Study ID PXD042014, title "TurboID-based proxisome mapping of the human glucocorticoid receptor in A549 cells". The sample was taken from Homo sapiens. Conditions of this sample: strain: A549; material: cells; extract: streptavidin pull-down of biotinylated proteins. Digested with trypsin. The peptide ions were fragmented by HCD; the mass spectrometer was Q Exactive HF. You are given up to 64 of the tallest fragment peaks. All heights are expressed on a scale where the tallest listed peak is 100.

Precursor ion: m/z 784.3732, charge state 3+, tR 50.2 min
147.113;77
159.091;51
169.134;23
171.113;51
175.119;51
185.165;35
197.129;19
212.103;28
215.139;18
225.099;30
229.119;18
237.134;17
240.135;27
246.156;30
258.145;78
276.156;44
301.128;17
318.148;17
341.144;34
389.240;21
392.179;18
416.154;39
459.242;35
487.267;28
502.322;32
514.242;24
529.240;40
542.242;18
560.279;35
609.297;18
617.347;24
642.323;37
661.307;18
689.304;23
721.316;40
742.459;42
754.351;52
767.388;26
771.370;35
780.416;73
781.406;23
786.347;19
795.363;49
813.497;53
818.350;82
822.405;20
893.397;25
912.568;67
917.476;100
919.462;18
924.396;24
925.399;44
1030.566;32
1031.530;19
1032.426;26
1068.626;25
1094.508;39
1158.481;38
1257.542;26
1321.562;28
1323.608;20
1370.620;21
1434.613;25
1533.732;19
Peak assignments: 147.113 y1; 276.156 y2; 389.240 y3; 502.322 y4; 617.347 y5; 780.416 y6; 917.476 y7; 459.242 y7^2+; 1030.566 y8; 1533.732 y12; 767.388 y12^2+; 171.113 b2; 318.148 b3; 542.242 b5; 689.304 b6; 818.350 b7; 1158.481 b10; 1321.562 b11; 1434.613 b12; 786.347 b13^2+; 925.399 b15^2+; 258.145 y2-H2O; 754.351 b7-CH4SO; 1094.508 b18-NH3^2+; 514.242 a5; 212.103 int. PN; 225.099 int. SH; 229.119 int. DL; 301.128 int. HY; 341.144 int. EPN; 392.179 int. YDL; 416.154 int. HYD; 529.240 int. IHYD
Best candidate: VAM(ox)SHFEPNEYIHYDLLEK
How sure: very strong, 99%
Molecular formula: C107H155N25O33S; Mass error: +1.6 ppm; Matched intensity: 57%; Cleavages seen: 14 of 18; Protein's organism: Homo sapiens